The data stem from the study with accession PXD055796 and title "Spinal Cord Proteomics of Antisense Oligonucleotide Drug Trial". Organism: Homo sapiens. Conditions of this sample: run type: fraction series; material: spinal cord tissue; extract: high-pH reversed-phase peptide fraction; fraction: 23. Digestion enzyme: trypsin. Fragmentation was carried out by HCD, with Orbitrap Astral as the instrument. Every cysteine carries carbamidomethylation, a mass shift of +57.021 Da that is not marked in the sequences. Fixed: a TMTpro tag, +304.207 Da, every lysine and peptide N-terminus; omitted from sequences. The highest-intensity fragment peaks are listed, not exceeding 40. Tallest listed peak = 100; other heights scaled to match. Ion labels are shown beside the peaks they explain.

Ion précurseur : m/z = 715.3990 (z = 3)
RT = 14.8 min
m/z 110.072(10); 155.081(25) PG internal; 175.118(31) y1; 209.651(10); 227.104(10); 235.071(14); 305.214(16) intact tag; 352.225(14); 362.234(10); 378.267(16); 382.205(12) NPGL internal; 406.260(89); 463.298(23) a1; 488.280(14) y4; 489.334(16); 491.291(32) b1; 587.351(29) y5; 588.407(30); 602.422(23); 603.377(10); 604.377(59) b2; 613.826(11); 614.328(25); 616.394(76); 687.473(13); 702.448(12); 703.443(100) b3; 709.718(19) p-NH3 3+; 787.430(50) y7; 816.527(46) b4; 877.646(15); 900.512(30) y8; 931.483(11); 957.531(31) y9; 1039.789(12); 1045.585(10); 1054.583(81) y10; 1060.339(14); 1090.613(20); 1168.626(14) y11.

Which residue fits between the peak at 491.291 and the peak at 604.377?
A residue mass of 113.084, that of leucine or isoleucine (L/I), matches the observed gap of 113.086.

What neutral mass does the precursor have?
Multiplying (m/z − 1.00728) by 3 gives a neutral mass of 2143.175 Da.

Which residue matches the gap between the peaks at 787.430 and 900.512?
The separation is 113.082, consistent with leucine or isoleucine (L/I) at residue mass 113.084.

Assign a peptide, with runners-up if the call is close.
WLVLCNPGLAEVIAER (0.99)

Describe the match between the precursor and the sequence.
Calculated m/z 715.4001 implies an error of -1.5 ppm.

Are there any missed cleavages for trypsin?
Zero.

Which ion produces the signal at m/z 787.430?
m/z 787.430 represents y7, namely the last 7 residues (AEVIAER), charge 1+.